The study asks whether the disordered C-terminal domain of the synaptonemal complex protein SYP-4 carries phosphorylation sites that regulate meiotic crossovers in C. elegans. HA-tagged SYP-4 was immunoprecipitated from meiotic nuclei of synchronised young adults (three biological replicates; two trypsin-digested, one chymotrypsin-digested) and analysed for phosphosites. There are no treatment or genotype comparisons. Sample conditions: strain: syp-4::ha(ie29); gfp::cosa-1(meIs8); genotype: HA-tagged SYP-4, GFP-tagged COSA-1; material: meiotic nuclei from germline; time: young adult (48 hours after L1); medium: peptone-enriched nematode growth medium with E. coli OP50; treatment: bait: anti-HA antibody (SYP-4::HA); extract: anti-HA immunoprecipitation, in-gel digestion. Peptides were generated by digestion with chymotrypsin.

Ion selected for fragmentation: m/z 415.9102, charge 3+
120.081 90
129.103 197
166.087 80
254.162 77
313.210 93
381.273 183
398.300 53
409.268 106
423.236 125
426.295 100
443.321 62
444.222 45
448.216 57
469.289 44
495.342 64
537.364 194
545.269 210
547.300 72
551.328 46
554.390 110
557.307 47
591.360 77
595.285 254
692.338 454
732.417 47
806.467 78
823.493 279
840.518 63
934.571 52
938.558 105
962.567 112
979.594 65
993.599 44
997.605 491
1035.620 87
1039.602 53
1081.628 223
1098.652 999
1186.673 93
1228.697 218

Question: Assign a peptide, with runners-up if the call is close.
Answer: RRLKPGDRTF 99%

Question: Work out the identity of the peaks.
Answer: 120.08 = imm(F), 166.09 = y1, 313.21 = b2, 398.30 = a3, 409.27 = b3-NH3, 423.24 = y3, 426.30 = b3, 495.34 = RLKP internal, 537.36 = b4-NH3, 554.39 = b4, 595.29 = y5, 692.34 = y6, 806.47 = b7-NH3, 823.49 = b7, 962.57 = b8-NH3, 979.59 = b8

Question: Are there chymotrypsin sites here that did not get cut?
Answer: Yes, 1; the enzyme did not cut after L3.

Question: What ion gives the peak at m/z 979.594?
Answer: The ion b8 gives the peak at m/z 979.594; it corresponds to the first 8 residues (RRLKPGDR), charge 1+.

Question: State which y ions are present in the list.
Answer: y1, y3, y5 and y6.

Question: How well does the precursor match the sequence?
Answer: By calculation the m/z is 415.9107, which means an error of -1.1 ppm.